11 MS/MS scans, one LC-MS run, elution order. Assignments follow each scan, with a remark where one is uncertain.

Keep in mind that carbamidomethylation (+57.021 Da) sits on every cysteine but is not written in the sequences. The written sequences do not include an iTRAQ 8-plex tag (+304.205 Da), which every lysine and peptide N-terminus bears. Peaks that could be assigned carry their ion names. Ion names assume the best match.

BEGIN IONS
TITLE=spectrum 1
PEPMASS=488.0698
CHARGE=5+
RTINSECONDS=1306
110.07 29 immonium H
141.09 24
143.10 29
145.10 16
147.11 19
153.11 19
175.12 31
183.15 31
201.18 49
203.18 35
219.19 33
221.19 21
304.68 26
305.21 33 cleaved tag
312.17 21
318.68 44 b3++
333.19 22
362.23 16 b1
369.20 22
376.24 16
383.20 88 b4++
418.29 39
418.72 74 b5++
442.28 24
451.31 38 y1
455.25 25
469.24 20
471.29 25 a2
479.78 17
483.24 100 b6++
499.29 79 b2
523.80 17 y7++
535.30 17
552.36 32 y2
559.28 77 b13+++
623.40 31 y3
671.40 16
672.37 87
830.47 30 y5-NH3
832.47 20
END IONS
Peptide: GHHEAELTPLAQSHATK at M+1
How sure: 0.99

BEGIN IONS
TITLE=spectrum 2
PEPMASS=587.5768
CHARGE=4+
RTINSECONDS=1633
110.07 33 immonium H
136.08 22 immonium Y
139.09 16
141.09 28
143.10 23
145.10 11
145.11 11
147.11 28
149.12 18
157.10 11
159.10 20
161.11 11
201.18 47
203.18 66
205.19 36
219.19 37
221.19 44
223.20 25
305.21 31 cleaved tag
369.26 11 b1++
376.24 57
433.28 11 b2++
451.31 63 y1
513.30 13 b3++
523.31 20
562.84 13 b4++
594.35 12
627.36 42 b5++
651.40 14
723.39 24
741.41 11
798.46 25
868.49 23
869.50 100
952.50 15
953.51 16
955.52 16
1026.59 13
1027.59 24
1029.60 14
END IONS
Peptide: KQCVEHYNEVK at M+1
How sure: 0.85
Close rivals: KQCVEHYN[+0.9840]EVK (0.15)

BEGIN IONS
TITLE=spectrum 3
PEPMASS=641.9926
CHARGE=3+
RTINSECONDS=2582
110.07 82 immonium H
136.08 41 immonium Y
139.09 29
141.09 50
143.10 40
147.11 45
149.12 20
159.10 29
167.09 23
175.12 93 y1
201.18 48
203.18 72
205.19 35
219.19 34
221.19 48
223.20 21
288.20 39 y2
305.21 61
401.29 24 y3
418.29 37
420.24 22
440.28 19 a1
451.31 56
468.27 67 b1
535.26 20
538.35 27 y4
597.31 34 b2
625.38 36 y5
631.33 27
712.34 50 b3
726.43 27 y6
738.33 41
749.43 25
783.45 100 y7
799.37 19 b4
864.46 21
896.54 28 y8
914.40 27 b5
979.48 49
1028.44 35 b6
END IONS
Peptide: YEDSN[+0.9840]NLGTSHLLR
How sure: 0.80
Close rivals: YEDSNN[+0.9840]LGTSHLLR (0.20)

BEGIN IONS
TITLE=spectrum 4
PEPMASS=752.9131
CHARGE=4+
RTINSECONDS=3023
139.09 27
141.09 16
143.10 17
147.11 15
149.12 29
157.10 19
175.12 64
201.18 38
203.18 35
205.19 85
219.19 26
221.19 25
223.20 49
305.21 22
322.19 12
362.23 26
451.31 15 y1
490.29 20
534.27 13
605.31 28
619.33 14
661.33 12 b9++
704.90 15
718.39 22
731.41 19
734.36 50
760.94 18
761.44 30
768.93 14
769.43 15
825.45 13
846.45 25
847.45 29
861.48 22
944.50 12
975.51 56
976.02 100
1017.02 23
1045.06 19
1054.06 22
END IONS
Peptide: VWSHHPSADLVLTYVGPQHAGK at M+1
How sure: 0.55

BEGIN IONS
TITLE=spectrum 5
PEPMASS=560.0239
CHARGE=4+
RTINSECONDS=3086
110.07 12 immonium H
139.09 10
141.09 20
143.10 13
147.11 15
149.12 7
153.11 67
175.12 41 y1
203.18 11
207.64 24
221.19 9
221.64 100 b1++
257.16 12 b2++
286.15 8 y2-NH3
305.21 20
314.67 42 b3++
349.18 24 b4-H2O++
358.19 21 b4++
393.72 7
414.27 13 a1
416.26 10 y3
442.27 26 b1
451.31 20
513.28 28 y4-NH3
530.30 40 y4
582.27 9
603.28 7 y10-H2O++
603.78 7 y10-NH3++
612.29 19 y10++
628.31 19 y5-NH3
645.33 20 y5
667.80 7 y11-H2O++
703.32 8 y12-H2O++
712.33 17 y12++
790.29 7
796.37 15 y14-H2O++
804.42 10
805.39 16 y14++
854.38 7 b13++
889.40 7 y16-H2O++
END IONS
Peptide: HADSVAELGEQIDNLQR and a potassium ion in place of a proton (+37.956 Da), position not fixed by the fragments
How sure: 0.90

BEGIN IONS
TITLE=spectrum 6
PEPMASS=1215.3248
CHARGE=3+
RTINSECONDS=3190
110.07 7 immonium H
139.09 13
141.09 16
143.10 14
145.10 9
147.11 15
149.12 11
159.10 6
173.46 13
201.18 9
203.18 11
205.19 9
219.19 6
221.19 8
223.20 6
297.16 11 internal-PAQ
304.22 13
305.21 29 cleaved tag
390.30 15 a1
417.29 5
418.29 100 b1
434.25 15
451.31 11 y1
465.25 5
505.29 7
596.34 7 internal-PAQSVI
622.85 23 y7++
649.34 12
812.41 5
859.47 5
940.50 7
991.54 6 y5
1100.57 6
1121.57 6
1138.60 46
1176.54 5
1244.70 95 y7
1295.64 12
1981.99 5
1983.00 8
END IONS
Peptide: IPAQSVILLHACAHNPTGVDPRPEQWK at M+1
How sure: 0.55

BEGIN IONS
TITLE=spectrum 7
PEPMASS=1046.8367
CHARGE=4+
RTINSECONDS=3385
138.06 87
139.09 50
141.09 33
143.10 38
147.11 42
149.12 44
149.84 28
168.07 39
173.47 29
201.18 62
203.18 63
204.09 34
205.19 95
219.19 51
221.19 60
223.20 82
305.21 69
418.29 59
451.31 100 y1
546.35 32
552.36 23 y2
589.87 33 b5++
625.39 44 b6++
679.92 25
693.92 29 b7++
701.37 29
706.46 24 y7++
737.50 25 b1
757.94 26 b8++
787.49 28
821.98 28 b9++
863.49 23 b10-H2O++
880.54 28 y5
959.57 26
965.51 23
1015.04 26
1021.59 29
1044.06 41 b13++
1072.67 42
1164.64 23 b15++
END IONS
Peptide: KALQEAHQQTLDDLQAEEDKVNTLTK at M+1
How sure: 0.90

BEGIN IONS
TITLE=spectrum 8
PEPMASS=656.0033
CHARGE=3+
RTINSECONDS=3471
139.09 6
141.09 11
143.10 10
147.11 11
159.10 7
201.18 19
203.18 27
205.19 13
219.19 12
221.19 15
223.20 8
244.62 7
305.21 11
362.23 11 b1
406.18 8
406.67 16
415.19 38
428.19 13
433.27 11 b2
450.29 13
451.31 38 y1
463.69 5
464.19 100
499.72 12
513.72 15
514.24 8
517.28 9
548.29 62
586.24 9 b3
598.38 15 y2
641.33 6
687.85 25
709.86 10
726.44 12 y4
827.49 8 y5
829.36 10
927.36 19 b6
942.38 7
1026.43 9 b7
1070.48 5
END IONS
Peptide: GADPEDVITGAFK and a calcium ion in place of two protons (+37.947 Da), position not fixed by the fragments
How sure: 0.90

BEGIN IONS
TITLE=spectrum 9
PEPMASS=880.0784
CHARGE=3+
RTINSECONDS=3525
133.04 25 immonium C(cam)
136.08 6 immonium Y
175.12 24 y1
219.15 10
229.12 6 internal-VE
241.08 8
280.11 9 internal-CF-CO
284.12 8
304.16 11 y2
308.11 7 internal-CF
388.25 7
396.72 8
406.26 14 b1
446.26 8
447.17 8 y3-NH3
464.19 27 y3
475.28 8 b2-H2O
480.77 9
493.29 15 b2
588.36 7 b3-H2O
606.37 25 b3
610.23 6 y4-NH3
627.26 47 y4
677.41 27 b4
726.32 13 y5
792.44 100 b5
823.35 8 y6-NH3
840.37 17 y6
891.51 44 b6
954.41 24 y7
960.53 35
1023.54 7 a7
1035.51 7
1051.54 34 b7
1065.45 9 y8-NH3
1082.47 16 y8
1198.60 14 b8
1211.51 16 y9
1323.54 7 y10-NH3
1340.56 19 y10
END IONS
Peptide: TSLADVCFVEEQNNVYCER at M+1
How sure: 0.99

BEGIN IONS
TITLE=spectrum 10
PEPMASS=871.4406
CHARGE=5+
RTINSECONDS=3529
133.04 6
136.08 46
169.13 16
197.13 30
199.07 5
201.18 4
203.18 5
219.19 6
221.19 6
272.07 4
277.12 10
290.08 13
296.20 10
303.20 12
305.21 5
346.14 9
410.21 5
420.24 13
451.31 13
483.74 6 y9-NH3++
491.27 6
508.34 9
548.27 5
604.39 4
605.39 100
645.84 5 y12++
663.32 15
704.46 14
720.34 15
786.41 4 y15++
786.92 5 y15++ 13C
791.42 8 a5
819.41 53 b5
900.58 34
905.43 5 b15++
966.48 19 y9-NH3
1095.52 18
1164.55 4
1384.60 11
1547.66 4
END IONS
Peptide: AENEAGVGHPSEPTEILTIEDPTSPPSPPLDLHVTDAGR at M+3
How sure: 0.60

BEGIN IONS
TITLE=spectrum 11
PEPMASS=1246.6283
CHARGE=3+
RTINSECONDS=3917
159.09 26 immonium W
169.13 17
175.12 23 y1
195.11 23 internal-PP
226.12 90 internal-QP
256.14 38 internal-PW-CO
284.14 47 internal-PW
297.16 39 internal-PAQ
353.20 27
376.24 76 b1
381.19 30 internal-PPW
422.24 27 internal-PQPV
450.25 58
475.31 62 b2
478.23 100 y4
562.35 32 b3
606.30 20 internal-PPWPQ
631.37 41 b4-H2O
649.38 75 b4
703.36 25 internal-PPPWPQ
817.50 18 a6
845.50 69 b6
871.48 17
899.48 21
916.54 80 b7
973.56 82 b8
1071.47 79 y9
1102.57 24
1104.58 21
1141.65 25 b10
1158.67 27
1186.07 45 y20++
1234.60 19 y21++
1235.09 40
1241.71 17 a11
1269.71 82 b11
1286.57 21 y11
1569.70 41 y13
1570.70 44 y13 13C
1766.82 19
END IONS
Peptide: AVSSPVAGPAQPPPWPQPVPWSQPAFYDSSER at M+1
How sure: 0.90

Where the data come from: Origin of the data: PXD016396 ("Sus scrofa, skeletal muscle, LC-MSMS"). The sample derives from Sus scrofa domesticus. Sample details: run type: fraction series; strain: Duroc x Landrace x Large White crossbred; material: longissimus dorsi skeletal muscle; multiplexed diets: control (1.31% lysine), lysine deficiency (0.83% lysine), lysine rescue, pooled reference; fraction: 10. Protease used: trypsin. Fragmentation: HCD; instrument: Orbitrap Fusion.